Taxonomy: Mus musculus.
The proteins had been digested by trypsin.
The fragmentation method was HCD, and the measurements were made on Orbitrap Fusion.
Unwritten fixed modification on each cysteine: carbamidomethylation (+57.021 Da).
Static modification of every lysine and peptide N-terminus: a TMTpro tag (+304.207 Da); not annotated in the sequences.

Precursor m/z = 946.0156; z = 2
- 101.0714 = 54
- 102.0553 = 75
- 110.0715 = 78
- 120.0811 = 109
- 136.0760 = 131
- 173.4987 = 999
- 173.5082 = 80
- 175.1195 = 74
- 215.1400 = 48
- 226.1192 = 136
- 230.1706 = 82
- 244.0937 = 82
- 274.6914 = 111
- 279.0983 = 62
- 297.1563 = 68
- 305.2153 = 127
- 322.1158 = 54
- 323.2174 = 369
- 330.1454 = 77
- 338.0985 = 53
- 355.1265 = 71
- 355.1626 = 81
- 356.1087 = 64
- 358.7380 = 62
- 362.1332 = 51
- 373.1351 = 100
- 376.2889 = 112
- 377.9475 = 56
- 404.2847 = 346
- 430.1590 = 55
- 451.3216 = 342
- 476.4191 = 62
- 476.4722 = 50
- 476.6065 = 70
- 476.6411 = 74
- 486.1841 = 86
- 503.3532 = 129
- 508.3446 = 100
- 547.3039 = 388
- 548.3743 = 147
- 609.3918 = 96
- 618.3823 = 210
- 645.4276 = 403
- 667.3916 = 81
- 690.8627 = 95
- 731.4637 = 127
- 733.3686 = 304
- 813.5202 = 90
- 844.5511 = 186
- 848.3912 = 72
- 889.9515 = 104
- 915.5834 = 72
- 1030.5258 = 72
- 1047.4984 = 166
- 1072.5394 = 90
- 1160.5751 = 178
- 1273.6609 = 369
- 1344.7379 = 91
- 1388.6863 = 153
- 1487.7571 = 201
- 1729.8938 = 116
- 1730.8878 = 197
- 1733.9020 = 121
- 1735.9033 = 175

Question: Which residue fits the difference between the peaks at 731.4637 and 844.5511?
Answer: With a residue mass of 113.0841, leucine or isoleucine (L/I) matches the gap of 113.0874.

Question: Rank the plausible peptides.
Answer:
#1 VVDLLAQDADIVCR (99%)

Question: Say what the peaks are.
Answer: 101.0714 immonium Q; 175.1195 y1+; 305.2153 whole tag; 376.2889 a1+; 404.2847 b1+; 430.1590 internal-QDAD; 503.3532 b2+; 547.3039 y4+; 618.3823 b3+; 731.4637 b4+; 733.3686 y6+; 844.5511 b5+; 848.3912 y7+; 915.5834 b6+; 1047.4984 y9+; 1160.5751 y10+; 1273.6609 y11+; 1344.7379 b10+; 1388.6863 y12+; 1487.7571 y13+

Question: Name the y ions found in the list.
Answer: y1, y4, y6, y7, y9, y10, y11, y12 and y13.

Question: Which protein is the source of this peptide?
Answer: Adenylosuccinate synthetase isozyme 2 (Adss2, P46664), residues 46 to 59.

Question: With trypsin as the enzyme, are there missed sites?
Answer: None present.